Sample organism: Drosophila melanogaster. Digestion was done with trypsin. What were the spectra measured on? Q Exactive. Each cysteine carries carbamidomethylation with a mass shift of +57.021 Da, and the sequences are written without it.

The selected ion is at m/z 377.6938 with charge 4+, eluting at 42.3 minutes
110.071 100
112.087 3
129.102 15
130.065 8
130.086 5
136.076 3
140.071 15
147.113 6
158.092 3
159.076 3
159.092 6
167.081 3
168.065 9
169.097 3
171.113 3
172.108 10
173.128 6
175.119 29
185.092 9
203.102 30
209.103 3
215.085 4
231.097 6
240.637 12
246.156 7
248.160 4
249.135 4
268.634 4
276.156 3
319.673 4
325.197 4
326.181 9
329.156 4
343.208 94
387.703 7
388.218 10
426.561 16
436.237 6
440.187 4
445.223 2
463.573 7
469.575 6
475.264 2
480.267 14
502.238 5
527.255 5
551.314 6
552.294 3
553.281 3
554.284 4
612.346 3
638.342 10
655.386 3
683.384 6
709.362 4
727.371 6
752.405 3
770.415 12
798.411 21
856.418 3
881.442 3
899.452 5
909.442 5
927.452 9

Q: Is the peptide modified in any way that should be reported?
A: No, none.

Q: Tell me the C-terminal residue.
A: Arginine, i.e. R.

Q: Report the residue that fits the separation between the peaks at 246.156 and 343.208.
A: Gap 97.052: proline (P), residue mass 97.053.

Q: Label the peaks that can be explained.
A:
imm. H	110.071
y3+	343.208
a2+	203.102
y1+	175.119
y12+++	426.561
y4+	480.267
y4++	240.637
y3++	172.108
y11+++	388.218
y6+	638.342
y3-NH3+	326.181
y2+	246.156
y13+++	469.575
b2+	231.097
y6++	319.673
y3-H2O+	325.197
int(DGR)	329.156
int(SA)	159.076
int(PA)	169.097
imm. R-NH3	112.087
y5++	276.156
y1-NH3+	158.092
int(AH)	209.103
b13+++	445.223
y9++	475.264

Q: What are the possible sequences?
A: TEDGRPTLSAHPAR, fairly confident, 90%

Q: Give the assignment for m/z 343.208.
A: m/z 343.208 is y3+: the last 3 residues (PAR), charge 1+.